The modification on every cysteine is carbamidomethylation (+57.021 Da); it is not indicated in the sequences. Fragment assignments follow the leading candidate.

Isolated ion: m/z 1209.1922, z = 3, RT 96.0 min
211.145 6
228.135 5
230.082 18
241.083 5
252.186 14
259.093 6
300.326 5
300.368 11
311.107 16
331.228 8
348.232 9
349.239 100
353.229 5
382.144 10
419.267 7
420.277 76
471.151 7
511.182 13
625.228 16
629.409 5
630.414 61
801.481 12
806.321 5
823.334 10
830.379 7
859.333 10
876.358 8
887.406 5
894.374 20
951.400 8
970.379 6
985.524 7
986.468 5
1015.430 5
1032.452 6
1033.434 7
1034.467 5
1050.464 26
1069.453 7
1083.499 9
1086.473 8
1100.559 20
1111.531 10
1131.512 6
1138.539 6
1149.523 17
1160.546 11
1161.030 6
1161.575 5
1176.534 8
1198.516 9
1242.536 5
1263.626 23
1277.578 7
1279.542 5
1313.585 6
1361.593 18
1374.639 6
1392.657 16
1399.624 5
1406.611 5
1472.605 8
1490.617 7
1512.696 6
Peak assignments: PI internal at 211.15, VQ internal at 228.14, EE-H2O internal at 241.08, y2 at 252.19, EE internal at 259.09, b2 at 311.11, y3-H2O at 331.23, y3 at 349.24, b3 at 382.14, y4 at 420.28, b4 at 511.18, b5 at 625.23, y6 at 630.41, y8 at 801.48, b7 at 823.33, b8-H2O at 876.36, b8 at 894.37, b9 at 951.40, y10-H3PO4 at 985.52, b10-H2O at 1032.45, b10-NH3 at 1033.43, b10 at 1050.46, y10 at 1083.50, y11-H3PO4 at 1100.56, b11-H2O at 1131.51, b11 at 1149.52, p-H3PO4^3 at 1176.53, y11 at 1198.52, y12-H3PO4 at 1263.63, b12 at 1277.58, y22-H2O^2 at 1279.54, y12 at 1361.59, y13-H3PO4 at 1392.66, b13 at 1406.61, y13-H2O at 1472.61, y13 at 1490.62
Assignment: YM[Oxidation]AENPTAGVVQEEEEDNLEYDS[Phospho]DGNPIAPTK[Label:2H(4)] (99%)
Modified residues: oxidation on M2, phosphorylation on S23 and a SILAC label on K32; Molecular formula: C149H222[2H]4N37O64PS; Matched intensity: 75%; Backbone bonds with an ion: 20 of 31; Order not shown by the fragments: Y1-M2, P6-T7, E14-L19, S23-D24, G25-N26, P27-I28, T31-K32

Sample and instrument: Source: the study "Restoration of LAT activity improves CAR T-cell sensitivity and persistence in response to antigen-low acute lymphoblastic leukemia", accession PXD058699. The sample originates from Homo sapiens. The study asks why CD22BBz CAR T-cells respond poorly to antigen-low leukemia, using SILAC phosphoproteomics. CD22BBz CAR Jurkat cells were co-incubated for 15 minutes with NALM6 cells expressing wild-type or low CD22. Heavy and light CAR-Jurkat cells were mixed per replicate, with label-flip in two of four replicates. Proteolysis: trypsin. These are HCD spectra acquired on Q Exactive HF-X.